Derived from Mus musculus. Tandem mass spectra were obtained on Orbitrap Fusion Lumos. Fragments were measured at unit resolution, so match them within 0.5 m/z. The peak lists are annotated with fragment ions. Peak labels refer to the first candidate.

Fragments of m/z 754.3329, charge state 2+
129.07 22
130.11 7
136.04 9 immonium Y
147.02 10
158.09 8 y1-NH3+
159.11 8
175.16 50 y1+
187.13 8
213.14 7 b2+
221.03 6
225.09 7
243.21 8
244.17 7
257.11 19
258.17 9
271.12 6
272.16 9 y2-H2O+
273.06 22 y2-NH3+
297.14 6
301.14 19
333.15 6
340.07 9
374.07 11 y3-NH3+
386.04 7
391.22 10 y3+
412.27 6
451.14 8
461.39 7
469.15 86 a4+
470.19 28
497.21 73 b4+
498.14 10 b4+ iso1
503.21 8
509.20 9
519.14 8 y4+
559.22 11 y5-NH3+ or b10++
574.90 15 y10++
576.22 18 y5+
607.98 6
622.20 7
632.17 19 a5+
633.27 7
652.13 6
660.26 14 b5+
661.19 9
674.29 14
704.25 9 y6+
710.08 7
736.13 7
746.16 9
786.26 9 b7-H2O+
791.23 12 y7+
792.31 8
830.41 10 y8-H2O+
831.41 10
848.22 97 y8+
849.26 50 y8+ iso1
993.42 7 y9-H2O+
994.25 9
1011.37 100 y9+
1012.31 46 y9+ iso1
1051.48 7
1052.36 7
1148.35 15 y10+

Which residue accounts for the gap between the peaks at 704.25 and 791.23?
The difference is 86.98, which corresponds to serine (S), residue mass 87.03.

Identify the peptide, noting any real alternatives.
(-nh3)-QTFHYGSQGQTDR
ID confidence: 0.99

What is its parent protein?
Sialate O-acetylesterase (Siae, P70665), residues 328 to 340.